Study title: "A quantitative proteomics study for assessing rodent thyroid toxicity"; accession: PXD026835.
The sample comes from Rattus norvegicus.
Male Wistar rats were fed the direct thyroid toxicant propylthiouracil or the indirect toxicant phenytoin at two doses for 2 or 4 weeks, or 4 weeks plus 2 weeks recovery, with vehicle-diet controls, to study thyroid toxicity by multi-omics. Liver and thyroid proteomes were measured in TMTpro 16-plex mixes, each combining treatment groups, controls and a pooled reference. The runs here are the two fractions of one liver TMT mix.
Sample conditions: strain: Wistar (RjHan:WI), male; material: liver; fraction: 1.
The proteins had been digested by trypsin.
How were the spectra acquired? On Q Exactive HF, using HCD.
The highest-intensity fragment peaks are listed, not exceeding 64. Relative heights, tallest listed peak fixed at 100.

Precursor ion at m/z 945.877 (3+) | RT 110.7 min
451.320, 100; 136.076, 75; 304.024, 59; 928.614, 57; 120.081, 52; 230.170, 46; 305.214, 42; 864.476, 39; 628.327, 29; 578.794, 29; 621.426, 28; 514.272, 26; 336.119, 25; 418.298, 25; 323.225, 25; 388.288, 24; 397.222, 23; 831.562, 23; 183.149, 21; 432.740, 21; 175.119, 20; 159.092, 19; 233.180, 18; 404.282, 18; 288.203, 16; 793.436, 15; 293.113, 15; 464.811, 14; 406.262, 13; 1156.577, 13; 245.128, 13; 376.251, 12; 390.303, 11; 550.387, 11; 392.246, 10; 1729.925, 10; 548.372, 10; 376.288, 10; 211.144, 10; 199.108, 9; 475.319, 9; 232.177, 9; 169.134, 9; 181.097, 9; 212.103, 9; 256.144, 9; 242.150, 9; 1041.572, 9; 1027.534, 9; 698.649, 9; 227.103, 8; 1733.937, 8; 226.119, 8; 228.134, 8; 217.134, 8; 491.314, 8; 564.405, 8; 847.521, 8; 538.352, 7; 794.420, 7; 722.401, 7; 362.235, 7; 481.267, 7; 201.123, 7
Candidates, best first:
1) [TMTpro]-TTSQAAYEVAFLAHLPPLGLK[TMTpro] (confidence 99%)
Modified residues: a TMTpro tag on the N-terminus and a TMTpro tag on K21 | Chemical formula: C120[13C]14H213N27[15N]4O35 | Calculated mass: 2834.6191 Da | Share of listed intensity explained: 40% | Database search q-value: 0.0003 | Observed mass: 2834.609 Da | Residues the ladder does not order: T2-Q4, V9-L15, P17-L18
Peak identities: y1 451.320 | immonium Y 136.076 | y6 928.614 | immonium F 120.081 | cleaved tag 305.214 | b6 864.476 | y3 621.426 | y5 831.562 | b5 793.436 | y6²⁺ 464.811 | b1 406.262 | b8 1156.577 | b7 1027.534 | y2 564.405 | b4 722.401